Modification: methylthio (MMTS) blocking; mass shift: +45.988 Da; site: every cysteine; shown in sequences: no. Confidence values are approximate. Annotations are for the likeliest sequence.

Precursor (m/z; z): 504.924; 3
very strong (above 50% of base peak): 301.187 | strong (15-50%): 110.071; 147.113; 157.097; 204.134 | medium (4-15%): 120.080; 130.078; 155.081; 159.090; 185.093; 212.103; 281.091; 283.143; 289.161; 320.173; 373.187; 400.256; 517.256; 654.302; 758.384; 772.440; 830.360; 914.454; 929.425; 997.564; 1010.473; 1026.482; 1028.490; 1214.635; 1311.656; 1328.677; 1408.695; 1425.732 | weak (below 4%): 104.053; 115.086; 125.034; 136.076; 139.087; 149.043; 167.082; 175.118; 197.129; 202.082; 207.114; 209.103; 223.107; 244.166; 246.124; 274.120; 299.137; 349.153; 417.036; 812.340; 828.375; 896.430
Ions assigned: 301.19: y(3); 157.10: a(2); 110.07: immonium H; 204.13: y(2); 147.11: y(1); 185.09: b(2); 400.26: y(4); 1425.73: y(13); 1328.68: y(12); 1214.64: y(11); 1408.70: y(13)-NH3; 772.44: y(7); 212.10: int. PN; 1311.66: y(12)-NH3; 159.09: immonium W; 155.08: int. PG; 120.08: immonium F; 654.30: int. PNSFAH; 373.19: int. SWV; 299.14: b(3); 167.08: b(2)-H2O; 349.15: int. NSF; 274.12: int. SW; 828.38: b(8); 246.12: int. SW-CO; 197.13: int. VP; 202.08: int. NS; 209.10: int. AH
Putative peptide: SPNSFAHSWVVPGK, confident
Mods: none
Chemical formula: C70H101N19O19
Monoisotopic mass: 1511.7521 Da
Matched intensity: 71%
Cleavages seen: 9 of 13
Source protein: Vitellogenin (EOD39_13742, A0A662YPA3)
Residues: 1421-1434
Observed mass: 1511.750 Da

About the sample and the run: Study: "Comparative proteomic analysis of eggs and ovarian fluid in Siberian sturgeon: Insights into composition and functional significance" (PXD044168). Sample: Acipenser baerii. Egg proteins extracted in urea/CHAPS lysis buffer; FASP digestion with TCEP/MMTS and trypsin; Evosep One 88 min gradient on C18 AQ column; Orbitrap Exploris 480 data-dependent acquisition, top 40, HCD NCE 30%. Proteins were proteolysed with trypsin. Spectra from Orbitrap Exploris 480.